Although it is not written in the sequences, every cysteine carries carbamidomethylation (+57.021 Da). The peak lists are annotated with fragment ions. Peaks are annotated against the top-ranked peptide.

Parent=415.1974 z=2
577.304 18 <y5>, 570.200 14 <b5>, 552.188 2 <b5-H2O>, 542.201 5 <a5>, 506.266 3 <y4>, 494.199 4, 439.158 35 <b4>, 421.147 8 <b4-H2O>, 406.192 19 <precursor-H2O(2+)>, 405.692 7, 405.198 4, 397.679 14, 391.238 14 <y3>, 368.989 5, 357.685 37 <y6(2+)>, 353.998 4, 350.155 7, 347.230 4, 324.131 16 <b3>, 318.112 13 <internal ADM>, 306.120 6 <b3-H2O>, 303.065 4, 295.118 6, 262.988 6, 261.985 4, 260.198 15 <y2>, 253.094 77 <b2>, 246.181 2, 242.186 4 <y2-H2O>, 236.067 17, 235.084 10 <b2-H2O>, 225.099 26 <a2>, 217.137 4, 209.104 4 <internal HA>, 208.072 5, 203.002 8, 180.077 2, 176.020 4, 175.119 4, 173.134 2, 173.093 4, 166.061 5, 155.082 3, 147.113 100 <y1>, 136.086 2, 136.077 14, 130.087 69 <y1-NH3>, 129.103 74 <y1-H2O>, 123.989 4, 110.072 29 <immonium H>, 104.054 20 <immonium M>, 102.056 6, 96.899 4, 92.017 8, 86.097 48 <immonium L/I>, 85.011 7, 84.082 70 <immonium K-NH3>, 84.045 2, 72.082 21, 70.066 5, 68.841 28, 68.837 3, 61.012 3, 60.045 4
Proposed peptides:
- DHADMLK, 0.99
Mass error: +0.3 ppm; Bond coverage: 6 of 6; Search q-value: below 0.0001; Precursor neutral mass: 828.380 Da

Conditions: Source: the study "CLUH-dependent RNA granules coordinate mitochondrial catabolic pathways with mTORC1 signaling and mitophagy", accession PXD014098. In terms of species, the sample is from Mus musculus. Sample details: material: primary hepatocytes; genotype: liver-specific Cluh knockout. The digest was prepared with trypsin. Mass spectrometer: Q Exactive. Fragmentation method: HCD.